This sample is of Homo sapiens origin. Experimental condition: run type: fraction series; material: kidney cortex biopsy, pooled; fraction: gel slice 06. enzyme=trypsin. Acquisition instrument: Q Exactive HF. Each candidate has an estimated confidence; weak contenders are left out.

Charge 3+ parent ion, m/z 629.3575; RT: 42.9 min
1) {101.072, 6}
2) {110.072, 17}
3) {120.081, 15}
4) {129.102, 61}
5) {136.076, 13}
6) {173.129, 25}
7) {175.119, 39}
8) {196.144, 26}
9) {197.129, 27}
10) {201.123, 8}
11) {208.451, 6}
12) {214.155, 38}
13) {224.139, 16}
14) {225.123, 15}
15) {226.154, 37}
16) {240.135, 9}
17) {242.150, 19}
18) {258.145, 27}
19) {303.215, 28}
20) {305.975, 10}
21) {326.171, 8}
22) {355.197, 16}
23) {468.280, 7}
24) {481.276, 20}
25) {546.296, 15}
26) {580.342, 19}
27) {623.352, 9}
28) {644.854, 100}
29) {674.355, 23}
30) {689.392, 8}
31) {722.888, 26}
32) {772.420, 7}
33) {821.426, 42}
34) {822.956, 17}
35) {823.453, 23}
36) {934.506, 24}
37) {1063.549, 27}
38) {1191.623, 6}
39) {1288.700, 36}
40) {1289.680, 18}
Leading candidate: QLTVGVPKEIFQNEKR, 0.99
Elemental formula: C84H140N24O25
Precursor error: +4.5 ppm
Bond coverage: 11 of 15
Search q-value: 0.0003
Neutral mass: 1885.051 Da
Matched peaks: 644.854 (y10 2+), 821.426 (y6), 175.119 (y1), 214.155 (a2), 226.154 (int PK), 1288.700 (y10), 303.215 (y2), 258.145 (int KE), 197.129 (int VP), 1063.549 (y8), 722.888 (y12 2+), 173.129 (int TV-CO), 934.506 (y7), 674.355 (y5), 823.453 (y14 2+ M+1), 481.276 (b5-H2O), 580.342 (b6-H2O), 242.150 (b2), 822.956 (y14 2+), 355.197 (int PKE), 224.139 (b2-H2O), 546.296 (y4), 225.123 (b2-NH3), 120.081 (immonium F), 623.352 (parent-H2O 3+), 240.135 (int KE-H2O), 201.123 (int TV), 326.171 (b3-NH3), 772.420 (y13 2+), 468.280 (int PKEI), 101.072 (a1)